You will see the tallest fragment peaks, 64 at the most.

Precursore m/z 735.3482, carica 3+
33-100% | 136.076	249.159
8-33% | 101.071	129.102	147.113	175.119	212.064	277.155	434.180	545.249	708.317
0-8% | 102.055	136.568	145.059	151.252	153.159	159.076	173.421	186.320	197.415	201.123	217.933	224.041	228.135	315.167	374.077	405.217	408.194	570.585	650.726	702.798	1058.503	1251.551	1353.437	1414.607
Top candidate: YLAGVSAQYESEVVYHNM(+15.99)K
P(correct): 90%
Calculated mass: 2203.0256 Da
Mass error: -1.3 ppm
Matched intensity: 70%
Cleavages seen: 8 of 18
Source protein: Iron-sulfur cluster assembly protein SufB (sufB, O32162)
Organism: Bacillus subtilis
Measured neutral mass: 2203.023 Da
Stretches of unproven order: Y1-L2, A3-G4, V5-Q8, E10-V14, N17-M18
Annotation: immonium Q 101.07; immonium E 102.06; y1-H2O 129.10; immonium Y 136.08; y1 147.11; internal-SA 159.08; internal-AGV 228.14; a2 249.16; b2 277.16; internal-AGVS 315.17; b4 405.22; y3 408.19; y4 545.25; y5 708.32; y10 1251.55; y11 1414.61

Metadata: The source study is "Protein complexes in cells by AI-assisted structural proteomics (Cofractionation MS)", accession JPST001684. The sample material stems from Bacillus subtilis subsp. subtilis str. 168. Experimental condition: strain: 168. The sample was digested using trypsin. Mass spectrometer: Q Exactive.